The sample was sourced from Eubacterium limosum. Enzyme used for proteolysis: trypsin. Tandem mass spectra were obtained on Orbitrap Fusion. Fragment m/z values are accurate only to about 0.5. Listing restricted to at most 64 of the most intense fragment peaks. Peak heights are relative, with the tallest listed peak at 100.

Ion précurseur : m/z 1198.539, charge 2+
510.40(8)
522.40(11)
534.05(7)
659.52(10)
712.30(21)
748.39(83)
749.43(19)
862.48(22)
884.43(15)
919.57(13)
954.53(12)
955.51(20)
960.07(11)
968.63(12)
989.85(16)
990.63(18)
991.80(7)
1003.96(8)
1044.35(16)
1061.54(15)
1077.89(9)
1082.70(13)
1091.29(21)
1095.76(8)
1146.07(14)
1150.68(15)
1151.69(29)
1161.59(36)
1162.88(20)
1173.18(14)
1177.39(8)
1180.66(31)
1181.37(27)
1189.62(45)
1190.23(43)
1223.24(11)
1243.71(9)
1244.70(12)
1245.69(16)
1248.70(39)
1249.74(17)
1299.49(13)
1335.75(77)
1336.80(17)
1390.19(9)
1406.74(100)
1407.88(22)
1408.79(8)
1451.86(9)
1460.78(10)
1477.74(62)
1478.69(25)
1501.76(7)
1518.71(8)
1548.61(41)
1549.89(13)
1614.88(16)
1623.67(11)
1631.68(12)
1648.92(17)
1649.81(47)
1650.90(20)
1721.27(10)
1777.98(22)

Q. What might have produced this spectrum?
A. QSSASGTGATAAASSGNQNPEFEAR [0.99]

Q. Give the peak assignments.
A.
522.40: y4
748.39: y6
749.43: y6 M+1
862.48: y7
919.57: b11
968.63: y20 2+
990.63: y8 or b12
1061.54: b13
1091.29: y23 2+
1161.59: y10
1189.62: precursor-H2O 2+
1248.70: y11
1249.74: y11 M+1
1335.75: y12
1336.80: y12 M+1
1406.74: y13
1407.88: y13 M+1
1460.78: y14-NH3
1477.74: y14
1478.69: y14 M+1
1648.92: b19
1649.81: y16
1650.90: y16 M+1
1777.98: y18